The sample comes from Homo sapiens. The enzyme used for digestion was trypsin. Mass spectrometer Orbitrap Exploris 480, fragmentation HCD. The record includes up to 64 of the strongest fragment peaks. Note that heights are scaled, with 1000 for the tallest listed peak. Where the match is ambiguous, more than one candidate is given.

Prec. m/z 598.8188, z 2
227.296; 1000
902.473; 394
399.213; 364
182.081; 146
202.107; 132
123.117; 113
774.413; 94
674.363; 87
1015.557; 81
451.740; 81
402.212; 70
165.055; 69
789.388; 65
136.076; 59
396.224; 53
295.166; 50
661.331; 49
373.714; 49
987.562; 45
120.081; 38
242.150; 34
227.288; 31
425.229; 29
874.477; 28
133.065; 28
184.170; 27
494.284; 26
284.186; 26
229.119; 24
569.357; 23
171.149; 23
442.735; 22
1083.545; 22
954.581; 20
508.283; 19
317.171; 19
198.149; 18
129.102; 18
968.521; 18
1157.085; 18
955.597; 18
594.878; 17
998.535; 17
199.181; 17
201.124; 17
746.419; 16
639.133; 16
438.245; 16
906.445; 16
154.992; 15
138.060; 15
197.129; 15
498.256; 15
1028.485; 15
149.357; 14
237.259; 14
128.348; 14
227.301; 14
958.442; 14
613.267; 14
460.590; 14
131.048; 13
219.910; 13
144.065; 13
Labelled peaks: b(7) (902.47); y(1) (182.08); b(6) (774.41); b(8) (1015.56); b(7)++ (451.74); Imm-Y (136.08); y(2) (295.17); b(5) (661.33); a(8) (987.56); Imm-F (120.08); a(7) (874.48); b(2) (229.12); b(7)-H2O++ (442.74); y(8) (1083.55); b(8)++ (508.28); y(7) (968.52); b(8)-NH3 (998.54); a(2) (201.12); a(6) (746.42)
Possible peptides: {"LDFREIQIY": "99%"}
Modifications: none; Molecular formula: C56H85N13O16; Bond coverage: 6 of 8; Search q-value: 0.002; Termini: one end was not made by the enzyme; Order taken from the database: F3-E5